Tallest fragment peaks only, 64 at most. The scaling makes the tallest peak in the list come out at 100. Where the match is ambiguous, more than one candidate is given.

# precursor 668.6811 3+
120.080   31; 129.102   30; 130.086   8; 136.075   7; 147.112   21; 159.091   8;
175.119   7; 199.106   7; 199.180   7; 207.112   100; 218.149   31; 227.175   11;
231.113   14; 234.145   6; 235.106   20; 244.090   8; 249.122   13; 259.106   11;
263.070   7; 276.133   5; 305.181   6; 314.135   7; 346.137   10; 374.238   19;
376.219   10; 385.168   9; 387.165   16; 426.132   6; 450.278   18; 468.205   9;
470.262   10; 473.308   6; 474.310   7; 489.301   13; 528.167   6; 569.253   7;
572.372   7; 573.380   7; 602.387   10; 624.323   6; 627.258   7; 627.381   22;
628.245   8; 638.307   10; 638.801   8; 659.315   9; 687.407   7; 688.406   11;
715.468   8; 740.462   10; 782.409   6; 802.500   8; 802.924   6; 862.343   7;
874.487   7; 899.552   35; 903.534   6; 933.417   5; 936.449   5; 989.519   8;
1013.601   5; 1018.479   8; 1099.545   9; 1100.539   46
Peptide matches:
- EFQPTDATTNPSLILAASK (0.99)
Modifications: none | Molecular formula: C88H142N22O31 | Theoretical neutral mass: 2003.0211 Da | Precursor mass error: +0.2 ppm | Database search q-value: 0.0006 | Protein's organism: Caenorhabditis elegans | Observed mass: 2003.021 Da | Order taken from the database: E1-T9
Fragment assignments:
120.080,immonium F
129.102,y1-18
130.086,y1-17
147.112,y1
234.145,y2
249.122,a2
259.106,b2-18
305.181,y3
314.135,int. PTD
376.219,y4
385.168,int. PTDA
387.165,b3-18
450.278,y9^2
489.301,y5
602.387,y6
715.468,y7
802.500,y8
899.552,y9
1013.601,y10

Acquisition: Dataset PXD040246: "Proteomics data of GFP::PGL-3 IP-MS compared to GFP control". The sample was prepared from Caenorhabditis elegans. Experimental condition: material: embryos; treatment: heat stress (26 °C); extract: GFP-Trap immunoprecipitation. Digested with trypsin. How were the spectra acquired? On Orbitrap Exploris 480, using HCD.